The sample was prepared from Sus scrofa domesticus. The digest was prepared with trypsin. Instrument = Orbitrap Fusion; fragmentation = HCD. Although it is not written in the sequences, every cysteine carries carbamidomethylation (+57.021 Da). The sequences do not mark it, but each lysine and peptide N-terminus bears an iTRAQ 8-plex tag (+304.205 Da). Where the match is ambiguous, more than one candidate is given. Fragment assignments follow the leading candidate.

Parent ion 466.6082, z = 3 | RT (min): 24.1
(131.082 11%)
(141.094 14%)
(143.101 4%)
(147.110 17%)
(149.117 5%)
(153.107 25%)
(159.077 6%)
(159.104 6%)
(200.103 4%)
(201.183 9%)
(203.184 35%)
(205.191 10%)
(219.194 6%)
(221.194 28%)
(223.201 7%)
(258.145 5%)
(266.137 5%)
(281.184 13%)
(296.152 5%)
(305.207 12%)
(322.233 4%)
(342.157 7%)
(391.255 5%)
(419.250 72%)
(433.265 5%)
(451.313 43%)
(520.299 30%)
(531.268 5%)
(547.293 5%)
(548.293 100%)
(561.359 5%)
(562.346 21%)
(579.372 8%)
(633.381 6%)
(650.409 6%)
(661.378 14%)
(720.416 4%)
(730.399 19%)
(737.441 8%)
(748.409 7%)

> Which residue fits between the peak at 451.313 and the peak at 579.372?
Gap of 128.059 observed, consistent with residue mass 128.059 for glutamine (Q).

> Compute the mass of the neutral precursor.
Mass (neutral) 1396.803 Da, computed as (m/z − 1.00728) × 3.

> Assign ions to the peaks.
internal SA-CO 131.082
internal SA 159.077
internal AQ 200.103
a1 391.255
b1 419.250
y1 451.313
a2 520.299
b2-NH3 531.268
b2 548.293
y2-H2O 561.359
y2-NH3 562.346
y2 579.372
a3 633.381
y3 650.409
b3 661.378
y4-NH3 720.416
b4-H2O 730.399
y4 737.441
b4 748.409

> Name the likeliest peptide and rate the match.
#1 NELSAQK (prob. 99%)